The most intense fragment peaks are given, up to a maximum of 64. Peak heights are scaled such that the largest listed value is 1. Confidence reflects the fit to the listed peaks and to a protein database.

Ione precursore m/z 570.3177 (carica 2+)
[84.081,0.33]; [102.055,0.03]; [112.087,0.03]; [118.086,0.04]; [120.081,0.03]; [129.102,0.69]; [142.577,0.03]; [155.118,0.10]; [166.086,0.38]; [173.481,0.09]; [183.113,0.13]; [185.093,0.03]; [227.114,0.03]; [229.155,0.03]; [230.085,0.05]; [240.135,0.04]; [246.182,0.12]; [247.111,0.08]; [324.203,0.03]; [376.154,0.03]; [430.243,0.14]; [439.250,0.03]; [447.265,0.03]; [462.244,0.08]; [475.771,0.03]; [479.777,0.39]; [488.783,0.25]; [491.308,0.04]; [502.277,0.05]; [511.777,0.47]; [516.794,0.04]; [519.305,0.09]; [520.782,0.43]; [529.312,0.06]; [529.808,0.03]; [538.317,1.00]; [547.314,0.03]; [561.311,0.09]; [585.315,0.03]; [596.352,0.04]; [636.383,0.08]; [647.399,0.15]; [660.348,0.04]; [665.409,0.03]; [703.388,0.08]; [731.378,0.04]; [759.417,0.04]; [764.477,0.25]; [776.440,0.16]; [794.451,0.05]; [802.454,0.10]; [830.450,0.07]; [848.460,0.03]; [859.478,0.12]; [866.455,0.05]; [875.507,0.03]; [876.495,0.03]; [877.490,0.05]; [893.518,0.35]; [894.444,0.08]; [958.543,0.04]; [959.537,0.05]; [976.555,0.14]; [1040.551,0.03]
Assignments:
118.086: y1 +V
246.182: y2 +K
636.383: y5 +RSF
764.477: y6 +K
893.518: y7 +E
447.265: y7^2
1040.551: y8 +M(ox)
520.782: y8^2
247.111: b2 +VM(ox)
376.154: b3 +E
660.348: b5 +KR
894.444: b7 +SF
511.777: b8^2 +K
229.155: y2-NH3
875.507: y7-H2O
876.495: y7-NH3
976.555: y8-CH4SO
488.783: y8-CH4SO^2
183.113: b2-CH4SO
596.352: b5-CH4SO
830.450: b7-CH4SO
958.543: b8-CH4SO
866.455: a7
538.317: precursor-CH4SO^2
561.311: precursor-H2O^2
519.305: KRSF internal
84.081: immonium K-NH3
102.055: immonium E
112.087: immonium R-NH3
120.081: immonium F
959.537: b8-CH4SO M+1
Likeliest peptide: VM(ox)EKRSFKV, probability 99%
Mods: oxidation on M2; Formula: C50H86N14O14S; Mass error: +3.5 ppm; Share of listed intensity explained: 58%; Cleavages seen: 7 of 8; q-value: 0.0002; Protein match: Abasic site processing protein HMCES (HMCES, Q96FZ2); Neutral mass: 1138.621 Da; Residues whose order the peaks leave open: S6-F7

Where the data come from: Origin (species): Homo sapiens. Recorded for this sample: run type: fraction series; strain: SK-N-MC expressing HLA-A*02:01; material: cells; health: Ewing sarcoma; treatment: interferon gamma; dose: 100 IU/mL; time: 24 h; extract: HLA class I peptides (bb7.2 immunoprecipitation); fraction: 4. Digestion protocol: none (no protease). How were the spectra acquired? On Orbitrap Fusion, using HCD.